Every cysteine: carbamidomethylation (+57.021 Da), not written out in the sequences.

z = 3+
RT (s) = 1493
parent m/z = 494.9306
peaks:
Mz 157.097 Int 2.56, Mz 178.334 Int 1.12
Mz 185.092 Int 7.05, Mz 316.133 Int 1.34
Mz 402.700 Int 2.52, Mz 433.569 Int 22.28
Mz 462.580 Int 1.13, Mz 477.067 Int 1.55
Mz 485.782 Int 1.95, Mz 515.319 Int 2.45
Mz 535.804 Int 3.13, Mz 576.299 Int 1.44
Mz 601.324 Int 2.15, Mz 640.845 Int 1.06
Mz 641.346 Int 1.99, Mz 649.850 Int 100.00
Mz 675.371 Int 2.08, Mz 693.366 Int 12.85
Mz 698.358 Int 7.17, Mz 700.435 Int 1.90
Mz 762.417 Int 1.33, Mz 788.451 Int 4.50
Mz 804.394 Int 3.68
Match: PSPMSPWGKPTLGK (confidence 90%)
PTMs: none
Theoretical neutral mass: 1481.7701 Da
Precursor error: -0.1 ppm
Share of listed intensity explained: 84%
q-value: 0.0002
Source protein: Large ribosomal subunit protein uL2 (rplB, P60431)
Protein positions: 244-257
Species: Staphylococcus aureus
Precursor neutral mass: 1481.770 Da
Order taken from the database: S5-W7, G8-K9, P10-K14
Fragment ions: a2 at 157.10; b2 at 185.09; internal-SPM at 316.13; y12 3+ at 433.57; y13 3+ at 462.58; y5 at 515.32; y10 2+ at 535.80; y11 2+ at 601.32; y12-H2O 2+ at 640.85; y12 2+ at 649.85; y13 2+ at 693.37; y7 at 700.44

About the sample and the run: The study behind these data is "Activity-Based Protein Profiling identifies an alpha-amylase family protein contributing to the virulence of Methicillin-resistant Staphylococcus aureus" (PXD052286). Sample origin: Staphylococcus aureus. Recorded for this sample: strain: USA300 JE2; material: cells; medium: tryptic soy agar with 100 mM MgCl2; time: 24 h growth; extract: streptavidin enrichment of probe-labelled proteins. The enzyme used for digestion was trypsin. MS/MS on LTQ Orbitrap, fragmentation by CID.